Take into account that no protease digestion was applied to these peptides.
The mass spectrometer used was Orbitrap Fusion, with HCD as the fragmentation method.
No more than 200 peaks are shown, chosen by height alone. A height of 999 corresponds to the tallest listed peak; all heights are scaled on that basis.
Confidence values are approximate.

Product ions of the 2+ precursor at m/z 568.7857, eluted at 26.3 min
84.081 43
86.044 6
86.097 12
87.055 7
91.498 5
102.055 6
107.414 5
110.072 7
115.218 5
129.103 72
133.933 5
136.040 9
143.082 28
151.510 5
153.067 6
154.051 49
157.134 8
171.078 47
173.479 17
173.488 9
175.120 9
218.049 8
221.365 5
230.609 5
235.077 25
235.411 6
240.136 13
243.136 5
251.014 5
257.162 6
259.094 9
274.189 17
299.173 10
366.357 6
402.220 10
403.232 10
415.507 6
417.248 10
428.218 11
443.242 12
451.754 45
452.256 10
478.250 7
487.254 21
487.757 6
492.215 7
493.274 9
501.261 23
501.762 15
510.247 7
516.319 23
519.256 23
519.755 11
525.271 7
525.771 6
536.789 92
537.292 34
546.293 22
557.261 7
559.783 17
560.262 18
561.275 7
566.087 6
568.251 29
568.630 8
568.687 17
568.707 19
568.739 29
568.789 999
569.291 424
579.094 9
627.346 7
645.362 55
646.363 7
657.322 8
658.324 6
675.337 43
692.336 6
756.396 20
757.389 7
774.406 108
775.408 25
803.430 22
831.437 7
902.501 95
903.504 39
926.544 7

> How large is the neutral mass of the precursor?
It is 1135.557 Da, since (m/z − 1.00728) × 2 gives that value.

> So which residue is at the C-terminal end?
V, valine.

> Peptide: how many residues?
9 amino acid residues.

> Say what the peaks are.
y2 +RV 274.189, y3 +E 403.232, y4 +L 516.319, y5 +E 645.362, y6 +E 774.406, y7 +K 902.501, y7^2+ 451.754, y8^2+ +M[Oxidation] 525.271, b2 +SM[Oxidation] 235.077, b4 +KE 492.215, b8^2+ 510.247, y2-NH3 257.162, y5-H2O 627.346, y6-H2O 756.396, y7-NH3^2+ 443.242, y8-CH4SO^2+ 493.274, b2-CH4SO 171.078, b3-CH4SO 299.173, b4-CH4SO 428.218, b5-CH4SO 557.261, prec-CH4SO^2+ 536.789, prec-H2O^2+ 559.783, prec^2+ 568.789, imm(K-NH3) 84.081, imm(L/I) 86.097, imm(E) 102.055, y7^2+ isotope 452.256, y8^2+ isotope 525.771, prec-CH4SO^2+ isotope 537.292, prec^2+ isotope 569.291, y5 isotope 646.363, y6 isotope 775.408, y7 isotope 903.504

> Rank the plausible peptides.
SM[Oxidation]KEELERV (confidence 99%)

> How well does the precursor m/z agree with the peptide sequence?
The mass error is +2.2 ppm, as the calculated m/z is 568.7844.

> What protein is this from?
Golgin subfamily B member 1 (GOLGB1, Q14789), residues 1723 to 1731.

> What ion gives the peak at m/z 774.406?
The ion y6 accounts for m/z 774.406: the last 6 residues (EELERV), charge 1+.

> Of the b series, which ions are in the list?
b2, b4 and b8.